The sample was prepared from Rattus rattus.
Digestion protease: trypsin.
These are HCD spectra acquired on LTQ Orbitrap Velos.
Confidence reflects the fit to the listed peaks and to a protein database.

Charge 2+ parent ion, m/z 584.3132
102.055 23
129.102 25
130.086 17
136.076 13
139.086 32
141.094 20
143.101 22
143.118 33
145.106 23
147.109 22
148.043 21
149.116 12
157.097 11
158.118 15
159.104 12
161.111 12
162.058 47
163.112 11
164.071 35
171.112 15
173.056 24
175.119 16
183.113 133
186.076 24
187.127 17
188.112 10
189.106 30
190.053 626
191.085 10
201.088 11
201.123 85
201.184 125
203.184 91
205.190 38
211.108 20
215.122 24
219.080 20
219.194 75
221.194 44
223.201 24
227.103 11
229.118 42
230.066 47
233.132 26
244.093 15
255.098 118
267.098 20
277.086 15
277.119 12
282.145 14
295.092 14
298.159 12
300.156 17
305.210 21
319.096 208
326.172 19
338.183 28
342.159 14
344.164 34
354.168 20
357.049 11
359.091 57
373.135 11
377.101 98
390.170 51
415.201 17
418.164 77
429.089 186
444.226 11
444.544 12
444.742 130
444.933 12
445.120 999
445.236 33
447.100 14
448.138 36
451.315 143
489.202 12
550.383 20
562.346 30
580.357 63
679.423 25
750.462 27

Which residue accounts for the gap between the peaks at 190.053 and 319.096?
The gap equals 129.043 and corresponds to glutamate (E), which has a residue mass of 129.043.

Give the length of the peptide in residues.
The peptide has 7 residues.

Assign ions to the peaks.
451.315 [y1 +K[iTRAQ8plex]] | 580.357 [y2 +E] | 679.423 [y3 +V] | 750.462 [y4 +A] | 190.053 [b1 +[Acetyl]-M[Oxidation]] | 319.096 [b2 +E] | 418.164 [b3 +V] | 489.202 [b4 +A] | 562.346 [y2-H2O] | 255.098 [b2-CH4SO] | 354.168 [b3-CH4SO] | 162.058 [a1] | 390.170 [a3] | 282.145 [int. EVA-H2O] | 300.156 [int. EVA] | 102.055 [immonium E] | 305.210 [intact tag]

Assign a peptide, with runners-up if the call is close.
[Acetyl]-M[Oxidation]EVAVEK[iTRAQ8plex]
Estimated probability: 0.99

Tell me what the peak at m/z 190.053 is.
The m/z 190.053 peak is b1, meaning the first residue (M), charge 1+.

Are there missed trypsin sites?
Missed cleavages: none.